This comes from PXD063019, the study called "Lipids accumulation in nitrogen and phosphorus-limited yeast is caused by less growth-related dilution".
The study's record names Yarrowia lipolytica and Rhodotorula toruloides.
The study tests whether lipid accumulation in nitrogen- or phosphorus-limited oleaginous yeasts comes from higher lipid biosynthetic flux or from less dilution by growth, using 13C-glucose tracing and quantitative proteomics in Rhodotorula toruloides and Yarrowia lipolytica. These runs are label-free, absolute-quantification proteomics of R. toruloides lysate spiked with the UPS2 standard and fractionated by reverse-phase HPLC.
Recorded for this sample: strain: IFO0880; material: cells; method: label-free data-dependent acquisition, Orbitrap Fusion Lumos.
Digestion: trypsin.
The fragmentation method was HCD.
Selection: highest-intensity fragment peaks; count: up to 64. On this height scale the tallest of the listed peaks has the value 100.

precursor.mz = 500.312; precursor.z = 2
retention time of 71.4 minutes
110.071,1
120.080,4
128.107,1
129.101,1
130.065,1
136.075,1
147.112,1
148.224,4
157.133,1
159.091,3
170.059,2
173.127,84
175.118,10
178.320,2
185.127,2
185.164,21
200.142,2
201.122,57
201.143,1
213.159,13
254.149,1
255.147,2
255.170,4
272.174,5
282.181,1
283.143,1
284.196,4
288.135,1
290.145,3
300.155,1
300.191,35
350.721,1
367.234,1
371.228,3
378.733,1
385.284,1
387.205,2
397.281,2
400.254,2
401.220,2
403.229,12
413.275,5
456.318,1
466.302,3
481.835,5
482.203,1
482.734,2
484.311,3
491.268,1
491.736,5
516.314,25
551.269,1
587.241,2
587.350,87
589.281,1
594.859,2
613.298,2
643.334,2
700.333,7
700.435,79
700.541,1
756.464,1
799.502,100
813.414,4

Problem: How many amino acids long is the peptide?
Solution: 9 residues in total.

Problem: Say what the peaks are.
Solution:
  157.133 int IA-CO
  173.127 a2
  175.118 y1
  185.127 int IA
  185.164 int IV-CO
  201.122 b2
  213.159 int IV
  282.181 b3-H2O
  284.196 int VIA
  290.145 y2
  300.191 b3
  350.721 y6^2+
  397.281 int IVIA
  400.254 y7^2+
  403.229 y3
  413.275 b4
  456.318 a5
  466.302 b5-H2O
  484.311 b5
  516.314 y4
  587.350 y5
  700.435 y6
  799.502 y7

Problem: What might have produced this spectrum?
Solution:
1. SIVIALIDR (99%)

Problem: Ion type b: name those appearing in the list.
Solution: b2, b3, b4 and b5.

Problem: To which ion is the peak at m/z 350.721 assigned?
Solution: m/z: 350.721 | Ion: y6^2+ | Description: the last 6 residues (IALIDR), charge 2+